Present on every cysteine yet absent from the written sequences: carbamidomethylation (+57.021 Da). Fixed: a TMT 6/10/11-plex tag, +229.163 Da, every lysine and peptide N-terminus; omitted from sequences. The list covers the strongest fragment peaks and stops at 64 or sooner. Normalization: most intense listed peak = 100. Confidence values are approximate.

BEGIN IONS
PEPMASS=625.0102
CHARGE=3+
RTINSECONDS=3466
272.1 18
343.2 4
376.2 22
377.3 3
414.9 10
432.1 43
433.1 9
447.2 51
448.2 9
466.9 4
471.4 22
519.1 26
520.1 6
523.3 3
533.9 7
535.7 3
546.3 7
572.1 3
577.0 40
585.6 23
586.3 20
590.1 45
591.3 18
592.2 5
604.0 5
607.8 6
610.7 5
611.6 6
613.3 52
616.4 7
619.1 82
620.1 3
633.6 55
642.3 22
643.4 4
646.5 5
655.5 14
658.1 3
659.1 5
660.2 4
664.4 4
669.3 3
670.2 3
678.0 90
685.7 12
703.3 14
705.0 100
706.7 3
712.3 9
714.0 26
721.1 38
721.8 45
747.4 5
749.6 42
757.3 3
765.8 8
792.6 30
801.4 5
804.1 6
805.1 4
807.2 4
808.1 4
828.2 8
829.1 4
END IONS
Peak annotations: {"272.1": "y_2", "432.1": "y_3", "519.1": "y_4", "590.1": "y_5", "703.3": "y_6", "523.3": "y_9++", "765.8": "y_14++", "343.2": "b_1", "414.9": "b_6++", "642.3": "b_10++", "678.0": "b_11++", "721.8": "b_12++", "801.4": "b_13++", "577.0": "b_9-H2O++", "633.6": "b_10-H2O++", "712.3": "b_12-H2O++", "792.6": "b_13-H2O++", "471.4": "b_7++ or b_2", "619.1": "p-H2O+++", "433.1": "y_3 13C", "520.1": "y_4 13C", "591.3": "y_5 13C"}
Candidates, best first:
1. LQQSAALQTLASCPR (confidence 0.99)
Modifications: only the fixed ones; Elemental formula: C76[13C]4H138N23[15N]O25S; Calculated monoisotopic mass: 1872.0090 Da; Error: -0.1 ppm; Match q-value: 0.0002; From protein: Geranylgeranyl transferase type-2 subunit alpha (Rabggta, Q9JHK4); Protein's organism: Mus musculus; Precursor neutral mass: 1872.009 Da; Residues whose order the peaks leave open: Q2-A6, L7-T9, P14-R15

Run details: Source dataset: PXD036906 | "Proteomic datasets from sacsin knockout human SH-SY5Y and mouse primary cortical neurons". Derived from Mus musculus. Proteins were cut into peptides with trypsin. Note that fragmentation was by CID. Low-resolution MS/MS; allow 0.5 m/z on fragment masses.